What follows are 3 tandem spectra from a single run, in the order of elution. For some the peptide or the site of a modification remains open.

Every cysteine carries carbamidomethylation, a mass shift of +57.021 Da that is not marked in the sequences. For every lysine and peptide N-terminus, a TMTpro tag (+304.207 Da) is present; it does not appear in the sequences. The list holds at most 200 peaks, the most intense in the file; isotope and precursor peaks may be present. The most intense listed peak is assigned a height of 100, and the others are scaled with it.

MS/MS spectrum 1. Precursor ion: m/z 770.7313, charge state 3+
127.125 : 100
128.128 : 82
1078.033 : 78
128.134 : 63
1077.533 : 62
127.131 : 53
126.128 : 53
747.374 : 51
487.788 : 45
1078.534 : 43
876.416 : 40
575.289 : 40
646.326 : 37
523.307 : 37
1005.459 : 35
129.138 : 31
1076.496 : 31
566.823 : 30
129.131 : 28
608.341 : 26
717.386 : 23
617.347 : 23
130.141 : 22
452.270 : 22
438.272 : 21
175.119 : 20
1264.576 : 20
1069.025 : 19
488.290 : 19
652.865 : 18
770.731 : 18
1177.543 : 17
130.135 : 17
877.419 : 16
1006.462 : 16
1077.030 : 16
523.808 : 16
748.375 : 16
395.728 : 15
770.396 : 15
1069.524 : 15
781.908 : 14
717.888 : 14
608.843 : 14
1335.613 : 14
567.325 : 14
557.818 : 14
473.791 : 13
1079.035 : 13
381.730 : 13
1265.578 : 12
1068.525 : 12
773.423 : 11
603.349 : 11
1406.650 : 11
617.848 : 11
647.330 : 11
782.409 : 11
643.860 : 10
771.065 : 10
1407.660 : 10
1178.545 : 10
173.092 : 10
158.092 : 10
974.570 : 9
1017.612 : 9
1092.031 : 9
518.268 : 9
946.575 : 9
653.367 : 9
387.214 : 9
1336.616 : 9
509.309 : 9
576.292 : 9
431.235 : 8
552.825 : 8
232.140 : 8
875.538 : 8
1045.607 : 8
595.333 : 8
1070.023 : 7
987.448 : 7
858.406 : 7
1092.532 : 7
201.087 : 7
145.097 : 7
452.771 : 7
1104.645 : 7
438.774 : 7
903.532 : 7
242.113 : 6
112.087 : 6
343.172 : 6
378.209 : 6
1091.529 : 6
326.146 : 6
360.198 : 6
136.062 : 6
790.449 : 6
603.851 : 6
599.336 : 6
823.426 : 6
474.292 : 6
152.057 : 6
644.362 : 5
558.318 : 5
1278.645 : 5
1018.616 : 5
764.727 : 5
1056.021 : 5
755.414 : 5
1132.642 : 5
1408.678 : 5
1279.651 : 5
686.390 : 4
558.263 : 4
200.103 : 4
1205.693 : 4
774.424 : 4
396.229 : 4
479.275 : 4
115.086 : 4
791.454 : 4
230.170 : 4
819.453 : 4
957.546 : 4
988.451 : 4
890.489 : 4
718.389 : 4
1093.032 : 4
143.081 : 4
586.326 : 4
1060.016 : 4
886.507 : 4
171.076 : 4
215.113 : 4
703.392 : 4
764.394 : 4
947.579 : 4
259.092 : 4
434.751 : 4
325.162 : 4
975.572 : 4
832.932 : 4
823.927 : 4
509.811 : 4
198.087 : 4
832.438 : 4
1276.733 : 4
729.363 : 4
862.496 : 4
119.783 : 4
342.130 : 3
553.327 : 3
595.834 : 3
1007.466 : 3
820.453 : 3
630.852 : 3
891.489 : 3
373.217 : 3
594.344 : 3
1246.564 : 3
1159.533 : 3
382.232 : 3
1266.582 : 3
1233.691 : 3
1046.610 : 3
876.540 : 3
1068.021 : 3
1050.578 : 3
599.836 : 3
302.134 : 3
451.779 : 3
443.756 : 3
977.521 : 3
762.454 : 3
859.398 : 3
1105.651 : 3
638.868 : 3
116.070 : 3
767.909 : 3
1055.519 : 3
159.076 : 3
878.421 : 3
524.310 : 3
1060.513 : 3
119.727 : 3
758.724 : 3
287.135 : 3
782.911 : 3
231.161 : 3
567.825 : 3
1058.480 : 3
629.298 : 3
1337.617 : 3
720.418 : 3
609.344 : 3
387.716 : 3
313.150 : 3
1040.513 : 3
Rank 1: RAGNSLAASTAEETAGSAQGR with an M+1 precursor
Match probability: 99%
Protein's organism: Homo sapiens; Neutral mass: 2309.172 Da (M+1 peak)
What each peak is: 112.087 = immonium R-NH3, 115.086 = internal AA-CO, 126.128 = tag reporter, 127.125 = tag reporter, 127.131 = tag reporter, 128.128 = tag reporter, 128.134 = tag reporter, 129.131 = tag reporter, 129.138 = tag reporter, 130.135 = tag reporter, 130.141 = tag reporter, 143.081 = internal AA, 145.097 = internal TA-CO, 158.092 = y1-NH3, 159.076 = internal AS, 173.092 = internal TA, 175.119 = y1, 200.103 = internal AQ, 201.087 = internal AE, 215.113 = y2-NH3, 231.161 = b1²⁺, 232.140 = y2, 259.092 = internal EE, 287.135 = internal SAQ, 302.134 = internal TAE, 343.172 = y3-NH3, 360.198 = y3, 387.214 = b5-NH3²⁺, 387.716 = b5-NH3²⁺ isotope, 395.728 = b5²⁺, 396.229 = b5²⁺ isotope, 431.235 = y4, 443.756 = b6-NH3²⁺, 452.270 = b6²⁺, 452.771 = b6²⁺ isotope, 479.275 = b7-NH3²⁺, 487.788 = b7²⁺, 488.290 = b7²⁺ isotope, 518.268 = y5, 523.307 = b8²⁺, 523.808 = b8²⁺ isotope, 524.310 = b8²⁺ 2nd isotope, 557.818 = b9-H2O²⁺, 558.263 = y6-NH3, 558.318 = b9-H2O²⁺ isotope, 566.823 = b9²⁺, 567.325 = b9²⁺ isotope, 567.825 = b9²⁺ 2nd isotope, 575.289 = y6, 576.292 = y6 isotope, 608.341 = b10-H2O²⁺, 608.843 = b10-H2O²⁺ isotope, 609.344 = b10-H2O²⁺ 2nd isotope, 617.347 = b10²⁺, 617.848 = b10²⁺ isotope, 629.298 = y7-NH3, 643.860 = b11-H2O²⁺, 644.362 = b11-H2O²⁺ isotope, 646.326 = y7, 647.330 = y7 isotope, 652.865 = b11²⁺, 653.367 = b11²⁺ isotope, 686.390 = b4-NH3, 717.386 = b12²⁺, 717.888 = b12²⁺ isotope, 718.389 = b12²⁺ 2nd isotope, 729.363 = y8-H2O, 747.374 = y8, 748.375 = y8 isotope, 762.454 = a5, 764.394 = precursor-H2O³⁺, 764.727 = precursor-H2O³⁺ isotope, 770.396 = precursor³⁺, 770.731 = precursor³⁺ isotope, 771.065 = precursor³⁺ 2nd isotope, 773.423 = b5-NH3, 774.424 = b5-NH3 isotope, 781.908 = b13²⁺, 782.409 = b13²⁺ isotope, 782.911 = b13²⁺ 2nd isotope, 790.449 = b5, 791.454 = b5 isotope, 823.426 = b14-H2O²⁺, 823.927 = b14-H2O²⁺ isotope, 832.438 = b14²⁺, 832.932 = b14²⁺ isotope, 858.406 = y9-H2O, 859.398 = y9-NH3, 875.538 = a6, 876.416 = y9, 876.540 = a6 isotope, 877.419 = y9 isotope, 878.421 = y9 2nd isotope, 886.507 = b6-NH3, 903.532 = b6, 946.575 = a7, 947.579 = a7 isotope, 957.546 = b7-NH3, 974.570 = b7, 975.572 = b7 isotope, 987.448 = y10-H2O, 988.451 = y10-H2O isotope, 1005.459 = y10, 1006.462 = y10 isotope, 1007.466 = y10 2nd isotope, 1017.612 = a8, 1018.616 = a8 isotope, 1045.607 = b8, 1046.610 = b8 isotope, 1058.480 = y11-H2O, 1076.496 = y11, 1104.645 = a9, 1105.651 = a9 isotope, 1132.642 = b9, 1159.533 = y12-H2O, 1177.543 = y12, 1178.545 = y12 isotope, 1205.693 = a10, 1233.691 = b10, 1246.564 = y13-H2O, 1264.576 = y13, 1265.578 = y13 isotope, 1266.582 = y13 2nd isotope, 1335.613 = y14, 1336.616 = y14 isotope, 1337.617 = y14 2nd isotope, 1406.650 = y15, 1407.660 = y15 isotope

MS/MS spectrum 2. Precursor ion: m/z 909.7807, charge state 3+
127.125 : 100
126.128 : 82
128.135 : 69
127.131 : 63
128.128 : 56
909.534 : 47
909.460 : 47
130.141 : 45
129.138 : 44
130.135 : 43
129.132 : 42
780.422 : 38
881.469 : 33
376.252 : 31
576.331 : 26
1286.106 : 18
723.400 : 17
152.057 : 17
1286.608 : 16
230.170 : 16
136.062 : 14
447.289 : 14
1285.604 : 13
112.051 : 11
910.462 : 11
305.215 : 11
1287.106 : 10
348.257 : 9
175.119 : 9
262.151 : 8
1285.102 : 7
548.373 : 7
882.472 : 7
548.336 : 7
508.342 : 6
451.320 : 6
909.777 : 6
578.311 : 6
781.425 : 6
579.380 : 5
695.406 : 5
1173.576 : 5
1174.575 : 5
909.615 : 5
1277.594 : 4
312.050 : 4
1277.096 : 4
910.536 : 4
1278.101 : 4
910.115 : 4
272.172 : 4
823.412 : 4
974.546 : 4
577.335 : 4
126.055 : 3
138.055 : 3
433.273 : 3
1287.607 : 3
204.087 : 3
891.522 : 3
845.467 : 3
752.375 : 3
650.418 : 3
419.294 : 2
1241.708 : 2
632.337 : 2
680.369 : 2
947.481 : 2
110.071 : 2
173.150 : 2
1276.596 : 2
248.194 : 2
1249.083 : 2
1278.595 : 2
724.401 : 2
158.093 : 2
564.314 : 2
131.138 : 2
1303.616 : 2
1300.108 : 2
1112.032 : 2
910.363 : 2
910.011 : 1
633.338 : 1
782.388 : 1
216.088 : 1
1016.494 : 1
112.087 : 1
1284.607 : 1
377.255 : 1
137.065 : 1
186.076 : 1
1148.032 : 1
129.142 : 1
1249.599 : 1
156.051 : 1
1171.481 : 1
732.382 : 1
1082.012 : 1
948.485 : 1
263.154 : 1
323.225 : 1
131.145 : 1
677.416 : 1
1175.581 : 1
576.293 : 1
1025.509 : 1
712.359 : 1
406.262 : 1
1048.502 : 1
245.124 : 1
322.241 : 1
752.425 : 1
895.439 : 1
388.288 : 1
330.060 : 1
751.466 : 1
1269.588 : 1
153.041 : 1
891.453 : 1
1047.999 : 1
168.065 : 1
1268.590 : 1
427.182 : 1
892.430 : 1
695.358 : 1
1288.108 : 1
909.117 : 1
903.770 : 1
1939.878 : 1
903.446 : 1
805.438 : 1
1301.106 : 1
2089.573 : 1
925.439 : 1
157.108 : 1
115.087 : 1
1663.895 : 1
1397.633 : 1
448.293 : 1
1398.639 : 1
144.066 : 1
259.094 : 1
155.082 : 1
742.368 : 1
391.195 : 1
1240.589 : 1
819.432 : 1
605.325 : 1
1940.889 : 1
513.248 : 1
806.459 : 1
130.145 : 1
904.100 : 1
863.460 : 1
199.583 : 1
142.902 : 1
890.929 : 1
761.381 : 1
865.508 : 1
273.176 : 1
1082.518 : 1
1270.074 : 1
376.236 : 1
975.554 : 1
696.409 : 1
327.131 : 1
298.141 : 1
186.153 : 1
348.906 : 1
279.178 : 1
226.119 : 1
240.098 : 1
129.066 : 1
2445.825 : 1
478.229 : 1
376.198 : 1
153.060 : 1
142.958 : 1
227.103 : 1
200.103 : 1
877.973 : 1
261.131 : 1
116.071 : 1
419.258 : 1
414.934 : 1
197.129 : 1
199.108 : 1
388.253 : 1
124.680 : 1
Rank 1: QMMSATAQNREPESVEQLESR with an M+2 precursor
Match probability: 80%
Other candidates: QMMSATAQN(deam)REPESVEQLESR with an M+1 precursor, probability 5%
Protein's organism: Homo sapiens; Neutral mass: 2726.320 Da (M+2 peak)
What each peak is for the leading candidate: 112.087 = immonium R-NH3, 126.128 = tag reporter, 127.125 = tag reporter, 127.131 = tag reporter, 128.128 = tag reporter, 128.135 = tag reporter, 129.132 = tag reporter, 129.138 = tag reporter, 129.142 = tag reporter, 130.135 = tag reporter, 130.141 = tag reporter, 130.145 = tag reporter, 131.138 = tag reporter, 131.145 = tag reporter, 157.108 = y1-H2O, 158.093 = y1-NH3, 175.119 = y1, 245.124 = y2-NH3, 262.151 = y2, 263.154 = y2 isotope, 305.215 = cleaved tag, 391.195 = y3, 433.273 = b1, 564.314 = b2, 632.337 = y5, 633.338 = y5 isotope, 695.358 = b3, 712.359 = b10²⁺, 761.381 = y6, 782.388 = b4, 903.446 = precursor-NH3³⁺, 909.117 = precursor³⁺, 947.481 = y8, 948.485 = y8 isotope, 1025.509 = b7, 1173.576 = y10, 1174.575 = y10 isotope, 1175.581 = y10 2nd isotope, 1284.607 = y11-H2O, 1285.604 = y11-H2O isotope, 1286.608 = y11-H2O 2nd isotope, 1287.607 = y11-H2O 3rd isotope

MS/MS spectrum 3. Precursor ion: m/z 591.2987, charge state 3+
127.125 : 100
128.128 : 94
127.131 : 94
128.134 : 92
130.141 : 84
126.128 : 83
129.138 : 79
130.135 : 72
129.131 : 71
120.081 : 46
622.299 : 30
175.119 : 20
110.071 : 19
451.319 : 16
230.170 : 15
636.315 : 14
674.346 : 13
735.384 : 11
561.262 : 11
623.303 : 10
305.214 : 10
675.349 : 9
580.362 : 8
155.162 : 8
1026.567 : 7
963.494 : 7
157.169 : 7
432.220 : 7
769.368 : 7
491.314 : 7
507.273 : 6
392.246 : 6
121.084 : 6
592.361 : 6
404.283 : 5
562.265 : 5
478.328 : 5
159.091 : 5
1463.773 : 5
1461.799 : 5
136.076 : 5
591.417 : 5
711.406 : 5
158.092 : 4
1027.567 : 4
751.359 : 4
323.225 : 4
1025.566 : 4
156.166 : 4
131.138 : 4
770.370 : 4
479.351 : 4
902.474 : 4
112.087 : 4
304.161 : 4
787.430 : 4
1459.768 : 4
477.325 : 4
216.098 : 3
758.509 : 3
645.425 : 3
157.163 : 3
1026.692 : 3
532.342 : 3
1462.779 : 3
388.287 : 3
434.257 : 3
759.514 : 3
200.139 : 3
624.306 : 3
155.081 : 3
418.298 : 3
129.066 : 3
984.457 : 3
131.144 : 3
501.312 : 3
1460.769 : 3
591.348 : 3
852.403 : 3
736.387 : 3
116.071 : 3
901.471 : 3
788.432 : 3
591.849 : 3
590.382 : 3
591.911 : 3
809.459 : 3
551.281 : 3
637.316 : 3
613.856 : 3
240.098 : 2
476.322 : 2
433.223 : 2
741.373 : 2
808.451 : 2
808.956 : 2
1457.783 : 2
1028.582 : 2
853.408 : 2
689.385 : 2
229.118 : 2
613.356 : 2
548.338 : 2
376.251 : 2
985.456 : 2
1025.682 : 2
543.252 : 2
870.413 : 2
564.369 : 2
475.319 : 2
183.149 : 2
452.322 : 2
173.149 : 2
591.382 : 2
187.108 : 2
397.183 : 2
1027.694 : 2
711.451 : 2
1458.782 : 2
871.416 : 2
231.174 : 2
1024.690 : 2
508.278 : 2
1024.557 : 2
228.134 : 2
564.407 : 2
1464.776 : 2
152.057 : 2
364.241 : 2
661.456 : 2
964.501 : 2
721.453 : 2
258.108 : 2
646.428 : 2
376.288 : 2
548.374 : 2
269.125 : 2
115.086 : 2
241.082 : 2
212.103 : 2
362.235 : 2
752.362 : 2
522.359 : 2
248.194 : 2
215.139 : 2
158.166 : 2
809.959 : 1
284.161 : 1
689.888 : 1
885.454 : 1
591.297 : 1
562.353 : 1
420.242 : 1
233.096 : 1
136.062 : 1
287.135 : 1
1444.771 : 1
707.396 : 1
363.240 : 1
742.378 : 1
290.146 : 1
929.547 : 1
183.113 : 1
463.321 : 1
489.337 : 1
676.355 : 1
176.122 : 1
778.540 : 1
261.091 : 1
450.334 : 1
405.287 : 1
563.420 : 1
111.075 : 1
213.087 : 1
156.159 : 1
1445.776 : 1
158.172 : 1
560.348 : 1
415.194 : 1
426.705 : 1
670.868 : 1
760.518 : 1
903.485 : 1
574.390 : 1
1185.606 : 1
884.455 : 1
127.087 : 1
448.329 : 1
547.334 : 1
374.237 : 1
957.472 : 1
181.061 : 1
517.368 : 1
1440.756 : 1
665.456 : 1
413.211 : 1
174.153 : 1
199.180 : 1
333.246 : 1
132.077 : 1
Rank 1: SDDFTNLLEQER with an M+1 precursor
Match probability: 99%
Protein's organism: Homo sapiens; Neutral mass: 1770.874 Da (M+1 peak)
What each peak is: 112.087 = immonium R-NH3, 120.081 = immonium F, 121.084 = immonium F isotope, 126.128 = tag reporter, 127.125 = tag reporter, 127.131 = tag reporter, 128.128 = tag reporter, 128.134 = tag reporter, 129.131 = tag reporter, 129.138 = tag reporter, 130.135 = tag reporter, 130.141 = tag reporter, 131.138 = tag reporter, 131.144 = tag reporter, 158.092 = y1-NH3, 175.119 = y1, 176.122 = y1 isotope, 287.135 = y2-NH3, 304.161 = y2, 305.214 = cleaved tag, 392.246 = b1, 415.194 = y3-NH3, 432.220 = y3, 433.223 = y3 isotope, 507.273 = b2, 508.278 = b2 isotope, 543.252 = y4-H2O, 561.262 = y4, 562.265 = y4 isotope, 622.299 = b3, 623.303 = b3 isotope, 624.306 = b3 2nd isotope, 674.346 = y5, 675.349 = y5 isotope, 676.355 = y5 2nd isotope, 741.373 = a4, 742.378 = a4 isotope, 751.359 = b4-H2O, 752.362 = b4-H2O isotope, 769.368 = b4, 770.370 = b4 isotope, 787.430 = y6, 788.432 = y6 isotope, 852.403 = b5-H2O, 853.408 = b5-H2O isotope, 870.413 = b5, 871.416 = b5 isotope, 901.471 = y7, 902.474 = y7 isotope, 903.485 = y7 2nd isotope, 984.457 = b6, 985.456 = b6 isotope

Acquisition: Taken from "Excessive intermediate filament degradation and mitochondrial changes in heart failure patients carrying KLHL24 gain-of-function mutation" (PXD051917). In terms of species, the sample is from Homo sapiens. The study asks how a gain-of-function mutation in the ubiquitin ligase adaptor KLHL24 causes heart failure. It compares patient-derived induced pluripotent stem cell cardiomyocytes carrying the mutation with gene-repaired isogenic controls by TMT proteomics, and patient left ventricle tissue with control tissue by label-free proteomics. Digestion was done with trypsin. Acquisition: HCD on Orbitrap Exploris 480.